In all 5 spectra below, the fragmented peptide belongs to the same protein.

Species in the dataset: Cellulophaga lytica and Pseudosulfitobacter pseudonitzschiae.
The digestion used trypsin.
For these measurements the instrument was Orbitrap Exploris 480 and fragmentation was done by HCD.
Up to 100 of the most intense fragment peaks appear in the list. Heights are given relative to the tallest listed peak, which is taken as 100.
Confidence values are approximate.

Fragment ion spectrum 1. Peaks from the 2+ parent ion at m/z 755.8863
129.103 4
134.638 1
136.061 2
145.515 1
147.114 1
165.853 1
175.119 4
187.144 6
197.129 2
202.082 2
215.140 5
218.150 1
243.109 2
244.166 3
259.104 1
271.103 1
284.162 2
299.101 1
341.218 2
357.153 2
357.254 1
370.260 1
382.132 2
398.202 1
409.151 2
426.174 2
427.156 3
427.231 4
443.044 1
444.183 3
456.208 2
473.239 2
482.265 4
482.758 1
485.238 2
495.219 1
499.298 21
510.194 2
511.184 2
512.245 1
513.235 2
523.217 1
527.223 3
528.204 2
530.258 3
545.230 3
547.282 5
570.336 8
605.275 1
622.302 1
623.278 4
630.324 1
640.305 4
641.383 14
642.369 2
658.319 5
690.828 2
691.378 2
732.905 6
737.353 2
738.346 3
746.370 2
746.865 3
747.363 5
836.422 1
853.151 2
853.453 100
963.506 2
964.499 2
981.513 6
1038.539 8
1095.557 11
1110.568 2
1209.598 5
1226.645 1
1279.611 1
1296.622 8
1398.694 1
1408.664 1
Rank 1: ITSNGGQPDAAPNIR
Match probability: 0.99
Lower-ranked matches: none in contention
Matched peaks: 175.119 y1, 499.298 y4, 570.336 y5, 641.383 y6, 853.453 y8, 427.231 y8^2, 981.513 y9, 1038.539 y10, 1095.557 y11, 1209.598 y12, 1296.622 y13, 215.140 b2, 473.239 b5, 530.258 b6, 658.319 b7, 836.422 y8-NH3, 963.506 y9-H2O, 964.499 y9-NH3, 1279.611 y13-NH3, 690.828 y14-NH3^2, 197.129 b2-H2O, 284.162 b3-H2O, 398.202 b4-H2O, 456.208 b5-NH3, 512.245 b6-H2O, 513.235 b6-NH3, 640.305 b7-H2O, 737.353 b8-H2O, 738.346 b8-NH3, 187.144 a2, 630.324 a7, 747.363 precursor-NH3^2, 202.082 int(SN), 243.109 int(GGQ), 259.104 int(SNG), 357.153 int(NGGQ)

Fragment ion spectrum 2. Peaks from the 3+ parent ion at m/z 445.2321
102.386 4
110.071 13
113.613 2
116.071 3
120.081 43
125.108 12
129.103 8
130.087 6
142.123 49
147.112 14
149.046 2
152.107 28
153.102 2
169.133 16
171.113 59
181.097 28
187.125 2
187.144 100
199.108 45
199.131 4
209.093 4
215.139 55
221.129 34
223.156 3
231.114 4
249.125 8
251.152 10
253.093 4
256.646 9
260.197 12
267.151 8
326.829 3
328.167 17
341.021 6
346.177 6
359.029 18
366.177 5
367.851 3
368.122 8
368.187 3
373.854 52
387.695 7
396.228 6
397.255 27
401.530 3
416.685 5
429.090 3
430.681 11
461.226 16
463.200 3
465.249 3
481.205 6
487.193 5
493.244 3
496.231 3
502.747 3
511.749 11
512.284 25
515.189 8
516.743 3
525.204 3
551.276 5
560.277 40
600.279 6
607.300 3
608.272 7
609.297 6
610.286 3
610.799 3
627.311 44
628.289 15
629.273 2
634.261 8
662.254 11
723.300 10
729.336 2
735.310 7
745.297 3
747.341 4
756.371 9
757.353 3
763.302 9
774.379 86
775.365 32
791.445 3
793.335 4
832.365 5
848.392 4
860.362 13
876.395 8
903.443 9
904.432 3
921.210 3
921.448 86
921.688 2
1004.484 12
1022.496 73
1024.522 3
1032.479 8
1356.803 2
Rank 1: LTPTFFDDHLK
Match probability: 0.99
Lower-ranked matches: none in contention
Matched peaks: 147.112 y1, 260.197 y2, 397.255 y3, 199.131 y3^2, 512.284 y4, 256.646 y4^2, 627.311 y5, 774.379 y6, 387.695 y6^2, 921.448 y7, 461.226 y7^2, 1022.496 y8, 511.749 y8^2, 560.277 y9^2, 373.854 y9^3, 610.799 y10^2, 215.139 b2, 129.103 y1-H2O, 130.087 y1-NH3, 609.297 y5-H2O, 610.286 y5-NH3, 756.371 y6-H2O, 757.353 y6-NH3, 903.443 y7-H2O, 1004.484 y8-H2O, 502.747 y8-H2O^2, 551.276 y9-H2O^2, 187.144 a2, 171.113 int(TP-CO), 181.097 int(TP-H2O), 199.108 int(TP), 221.129 int(TF-CO), 223.156 int(HL-CO), 231.114 int(TF-H2O), 249.125 int(TF), 251.152 int(HL), 253.093 int(DH), 328.167 int(PTF-H2O), 346.177 int(PTF), 366.177 int(DHL), 368.122 int(DDH), 481.205 int(DDHL), 493.244 int(PTFF), 515.189 int(FDDH), 608.272 int(PTFFD), 723.300 int(PTFFDD), 110.071 H immonium, 120.081 F immonium

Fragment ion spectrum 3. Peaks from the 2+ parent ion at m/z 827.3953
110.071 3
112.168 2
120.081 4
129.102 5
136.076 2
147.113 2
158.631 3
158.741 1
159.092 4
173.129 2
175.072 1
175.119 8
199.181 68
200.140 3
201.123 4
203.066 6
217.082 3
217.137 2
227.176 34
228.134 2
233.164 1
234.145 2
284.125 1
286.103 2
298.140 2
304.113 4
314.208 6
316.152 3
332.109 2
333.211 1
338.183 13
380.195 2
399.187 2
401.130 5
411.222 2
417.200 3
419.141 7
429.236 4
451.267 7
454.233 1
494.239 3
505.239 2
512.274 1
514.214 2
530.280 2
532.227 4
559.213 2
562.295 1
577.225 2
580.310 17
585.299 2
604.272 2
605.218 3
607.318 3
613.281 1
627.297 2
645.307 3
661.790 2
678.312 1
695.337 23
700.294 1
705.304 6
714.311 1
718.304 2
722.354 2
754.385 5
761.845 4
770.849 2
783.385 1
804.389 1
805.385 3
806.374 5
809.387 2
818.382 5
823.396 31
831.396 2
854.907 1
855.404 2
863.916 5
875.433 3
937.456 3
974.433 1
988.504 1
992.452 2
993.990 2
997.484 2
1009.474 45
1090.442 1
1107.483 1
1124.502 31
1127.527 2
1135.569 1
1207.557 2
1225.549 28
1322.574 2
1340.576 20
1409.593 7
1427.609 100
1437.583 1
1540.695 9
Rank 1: ILSDTDWQDEIYR
Match probability: 0.99
Lower-ranked matches: none in contention
Matched peaks: 175.119 y1, 338.183 y2, 451.267 y3, 580.310 y4, 695.337 y5, 823.396 y6, 1009.474 y7, 505.239 y7^2, 1124.502 y8, 1225.549 y9, 613.281 y9^2, 1340.576 y10, 1427.609 y11, 714.311 y11^2, 1540.695 y12, 770.849 y12^2, 227.176 b2, 314.208 b3, 429.236 b4, 530.280 b5, 645.307 b6, 831.396 b7, 562.295 y4-H2O, 678.312 y5-NH3, 805.385 y6-H2O, 806.374 y6-NH3, 992.452 y7-NH3, 1107.483 y8-NH3, 604.272 y9-H2O^2, 1322.574 y10-H2O, 661.790 y10-H2O^2, 1409.593 y11-H2O, 705.304 y11-H2O^2, 761.845 y12-H2O^2, 411.222 b4-H2O, 512.274 b5-H2O, 627.297 b6-H2O, 199.181 a2, 818.382 precursor-H2O^2, 173.129 int(LS-CO), 175.072 int(SD-CO), 201.123 int(LS), 203.066 int(SD), 217.082 int(DT), 286.103 int(SDT-H2O), 298.140 int(LSD-H2O), 304.113 int(SDT), 316.152 int(LSD), 332.109 int(DTD), 417.200 int(LSDT), 419.141 int(SDTD), 559.213 int(WQDE), 136.076 Y immonium, 159.092 W immonium

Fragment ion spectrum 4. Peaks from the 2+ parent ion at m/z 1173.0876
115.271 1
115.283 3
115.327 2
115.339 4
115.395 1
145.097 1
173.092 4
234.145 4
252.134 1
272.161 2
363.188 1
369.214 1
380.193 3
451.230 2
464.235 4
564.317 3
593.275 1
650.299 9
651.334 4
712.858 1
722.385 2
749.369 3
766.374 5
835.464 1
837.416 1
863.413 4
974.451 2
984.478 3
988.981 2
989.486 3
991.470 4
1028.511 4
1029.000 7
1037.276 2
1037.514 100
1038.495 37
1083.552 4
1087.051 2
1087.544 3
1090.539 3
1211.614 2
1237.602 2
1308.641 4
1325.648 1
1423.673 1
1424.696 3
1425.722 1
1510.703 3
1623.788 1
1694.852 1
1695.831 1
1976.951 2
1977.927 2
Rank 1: TAVPPGQALSDAFVQNVGETESK
Match probability: 0.99
Lower-ranked matches: none in contention
Matched peaks: 234.145 y2, 363.188 y3, 464.235 y4, 593.275 y5, 650.299 y6, 749.369 y7, 863.413 y8, 991.470 y9, 1090.539 y10, 1237.602 y11, 1308.641 y12, 1423.673 y13, 1510.703 y14, 1623.788 y15, 1976.951 y19, 988.981 y19^2, 1087.051 y21^2, 173.092 b2, 272.161 b3, 369.214 b4, 722.385 b8, 835.464 b9, 974.451 y9-NH3, 1028.511 y20-H2O^2, 1029.000 y20-NH3^2, 145.097 a2, 252.134 int(PPG), 380.193 int(PPGQ), 451.230 int(PPGQA), 564.317 int(PPGQAL), 989.486 y19^2 isotope, 1087.544 y21^2 isotope

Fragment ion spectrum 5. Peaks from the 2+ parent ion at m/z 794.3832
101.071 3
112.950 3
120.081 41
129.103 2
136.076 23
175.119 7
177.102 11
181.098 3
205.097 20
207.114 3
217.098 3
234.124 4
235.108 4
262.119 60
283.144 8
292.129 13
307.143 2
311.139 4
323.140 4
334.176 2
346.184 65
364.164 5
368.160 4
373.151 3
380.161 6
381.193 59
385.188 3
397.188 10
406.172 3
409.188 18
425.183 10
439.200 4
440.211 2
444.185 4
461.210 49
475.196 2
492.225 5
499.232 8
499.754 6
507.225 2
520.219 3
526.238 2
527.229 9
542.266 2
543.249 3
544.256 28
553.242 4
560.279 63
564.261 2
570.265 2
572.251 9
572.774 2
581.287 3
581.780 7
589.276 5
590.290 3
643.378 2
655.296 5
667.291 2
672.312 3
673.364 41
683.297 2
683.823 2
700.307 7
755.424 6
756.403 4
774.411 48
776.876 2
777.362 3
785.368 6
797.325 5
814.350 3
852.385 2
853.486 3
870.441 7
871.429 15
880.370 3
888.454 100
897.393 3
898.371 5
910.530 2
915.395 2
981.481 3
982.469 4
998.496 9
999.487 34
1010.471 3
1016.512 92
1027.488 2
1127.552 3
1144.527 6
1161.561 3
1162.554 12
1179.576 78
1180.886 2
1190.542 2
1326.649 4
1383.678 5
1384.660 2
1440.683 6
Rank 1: FGGFYQNTIVDGNR
Match probability: 0.99
Lower-ranked matches: none in contention
Matched peaks: 175.119 y1, 346.184 y3, 461.210 y4, 560.279 y5, 673.364 y6, 774.411 y7, 888.454 y8, 1016.512 y9, 1179.576 y10, 590.290 y10^2, 1326.649 y11, 1383.678 y12, 1440.683 y13, 205.097 b2, 262.119 b3, 409.188 b4, 572.251 b5, 700.307 b6, 814.350 b7, 915.395 b8, 1127.552 b10, 444.185 y4-NH3, 542.266 y5-H2O, 543.249 y5-NH3, 756.403 y7-H2O, 870.441 y8-H2O, 871.429 y8-NH3, 998.496 y9-H2O, 999.487 y9-NH3, 499.754 y9-H2O^2, 1161.561 y10-H2O, 1162.554 y10-NH3, 581.287 y10-H2O^2, 581.780 y10-NH3^2, 683.823 y12-NH3^2, 797.325 b7-NH3, 897.393 b8-H2O, 898.371 b8-NH3, 1010.471 b9-H2O, 177.102 a2, 234.124 a3, 381.193 a4, 544.256 a5, 672.312 a6, 283.144 int(FY-CO), 292.129 int(YQ), 311.139 int(FY), 368.160 int(GFY), 406.172 int(YQN), 425.183 int(GGFY), 439.200 int(FYQ), 553.242 int(FYQN), 101.071 Q immonium, 120.081 F immonium, 136.076 Y immonium

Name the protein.
TonB-dependent receptor plug (Celly_2429, F0RHI0, Cellulophaga lytica).

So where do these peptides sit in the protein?
ITSNGGQPDAAPNIR (150-164), ILSDTDWQDEIYR (304-316), LTPTFFDDHLK (364-374), FGGFYQNTIVDGNR (416-429), TAVPPGQALSDAFVQNVGETESK (748-770).

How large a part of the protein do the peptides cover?
7% of the protein: 76 of 1027 residues.